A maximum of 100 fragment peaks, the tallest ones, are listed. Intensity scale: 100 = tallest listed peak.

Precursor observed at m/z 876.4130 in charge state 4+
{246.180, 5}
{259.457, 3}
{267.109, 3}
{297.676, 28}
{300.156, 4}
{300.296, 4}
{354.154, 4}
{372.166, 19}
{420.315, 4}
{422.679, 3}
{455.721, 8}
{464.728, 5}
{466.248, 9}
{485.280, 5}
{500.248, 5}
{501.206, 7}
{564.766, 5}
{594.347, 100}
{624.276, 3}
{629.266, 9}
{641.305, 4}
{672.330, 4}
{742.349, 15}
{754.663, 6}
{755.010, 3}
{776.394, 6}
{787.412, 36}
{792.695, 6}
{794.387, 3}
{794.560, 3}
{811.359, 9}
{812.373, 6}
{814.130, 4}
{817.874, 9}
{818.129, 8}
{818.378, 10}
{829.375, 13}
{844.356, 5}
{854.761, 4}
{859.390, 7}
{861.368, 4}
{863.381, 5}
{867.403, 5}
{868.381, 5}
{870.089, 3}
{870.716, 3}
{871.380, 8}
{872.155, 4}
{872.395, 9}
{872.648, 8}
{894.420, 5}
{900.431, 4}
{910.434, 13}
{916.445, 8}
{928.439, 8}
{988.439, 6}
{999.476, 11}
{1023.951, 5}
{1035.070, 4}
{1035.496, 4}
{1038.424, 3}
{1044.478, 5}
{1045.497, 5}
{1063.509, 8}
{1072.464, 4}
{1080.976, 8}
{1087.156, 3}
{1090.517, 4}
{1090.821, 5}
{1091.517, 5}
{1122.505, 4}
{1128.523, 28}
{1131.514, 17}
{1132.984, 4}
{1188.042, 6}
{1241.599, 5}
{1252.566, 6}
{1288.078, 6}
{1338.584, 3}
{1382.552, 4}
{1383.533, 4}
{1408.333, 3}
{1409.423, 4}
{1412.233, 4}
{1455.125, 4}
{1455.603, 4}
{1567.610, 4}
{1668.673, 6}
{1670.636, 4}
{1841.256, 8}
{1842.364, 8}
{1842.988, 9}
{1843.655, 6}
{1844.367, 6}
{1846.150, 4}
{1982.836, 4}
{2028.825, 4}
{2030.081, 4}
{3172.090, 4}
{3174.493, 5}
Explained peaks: 594.347 y5, 297.676 y5++, 812.373 y7, 988.439 y17++, 1023.951 y18++, 1080.976 y19++, 1131.514 y20++, 754.663 y20+++, 1188.042 y21++, 1252.566 y22++, 1288.078 y23++, 1044.478 y28+++, 817.874 y29++++, 372.166 b3, 501.206 b4, 629.266 b5, 742.349 b6, 829.375 b7, 928.439 b8, 464.728 b8++, 999.476 b9, 500.248 b9++, 1128.523 b10, 564.766 b10++, 1241.599 b11, 1455.125 b26++, 1072.464 y19-NH3++, 1122.505 y20-H2O++, 354.154 b3-H2O, 811.359 b7-H2O, 910.434 b8-H2O, 455.721 b8-H2O++, 872.155 precursor-NH3++++, 267.109 HE internal, 818.129 y29++++ isotope, 818.378 y29++++ 2nd isotope
Sequences that fit:
1) AYHEQLSVAEITNACFEPANQM(+15.99)VKCDPRHGK, probability 0.90
Molecular formula: C149H232N44O48S3; Mass error: +0.0 ppm; Matched intensity: 54%; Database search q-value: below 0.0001

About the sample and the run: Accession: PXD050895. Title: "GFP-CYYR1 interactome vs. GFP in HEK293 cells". The sample originates from Homo sapiens. The study asks which proteins interact with the previously uncharacterised protein CYYR1. HEK293 cells were transfected with GFP-CYYR1 or GFP alone, and lysates were purified on GFP-Trap resin and compared by label-free quantitative proteomics, with five biological replicates per condition. Conditions of this sample: strain: HEK293; material: cell lysate; extract: GFP-Trap affinity pull-down. Proteins were subjected to digestion with trypsin. Recorded with HCD fragmentation (instrument: Q Exactive HF-X).